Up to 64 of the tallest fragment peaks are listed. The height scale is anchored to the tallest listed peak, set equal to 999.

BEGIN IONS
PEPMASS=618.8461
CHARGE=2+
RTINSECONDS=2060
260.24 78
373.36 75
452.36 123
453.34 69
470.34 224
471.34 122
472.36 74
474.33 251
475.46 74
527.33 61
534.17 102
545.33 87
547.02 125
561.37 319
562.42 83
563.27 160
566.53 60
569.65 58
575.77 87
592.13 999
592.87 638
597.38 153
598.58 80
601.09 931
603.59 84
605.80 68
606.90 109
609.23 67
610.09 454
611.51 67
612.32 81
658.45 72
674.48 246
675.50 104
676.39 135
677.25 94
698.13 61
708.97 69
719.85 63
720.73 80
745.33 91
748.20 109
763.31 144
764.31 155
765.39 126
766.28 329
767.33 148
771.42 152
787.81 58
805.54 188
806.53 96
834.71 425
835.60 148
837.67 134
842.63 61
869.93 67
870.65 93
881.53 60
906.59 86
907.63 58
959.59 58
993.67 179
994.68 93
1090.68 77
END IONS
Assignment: GSVSTMLSTILK
Certainty: 0.99
Molecular formula: C53H97N13O18S; Intensity explained: 33%; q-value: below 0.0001; Order not shown by the fragments: G1-S2
What each peak is: y2 at 260.24, y3 at 373.36, y4 at 474.33, y5 at 561.37, y6 at 674.48, y7 at 805.54, y8 at 906.59, y9 at 993.67, y10++ at 547.02, b6 at 563.27, b7 at 676.39, b8 at 763.31, b11 at 1090.68, b6-H2O at 545.33, b7-H2O at 658.45, b8-H2O at 745.33, b10-H2O at 959.59, p-H2O++ at 610.09, y4 iso1 at 475.46, y5 iso1 at 562.42, y6 iso1 at 675.50, y7 iso1 at 806.53, y8 iso1 at 907.63, y9 iso1 at 994.68

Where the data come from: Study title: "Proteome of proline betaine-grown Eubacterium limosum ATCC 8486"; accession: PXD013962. The sample was taken from Eubacterium limosum. Sample conditions: strain: ATCC 8486; material: cells; medium: defined medium with 50 mM proline betaine; treatment: growth substrate proline betaine. Digestion of the proteins employed trypsin. What were the spectra measured on? Orbitrap Fusion. Fragments were measured at unit resolution, so match them within 0.5 m/z.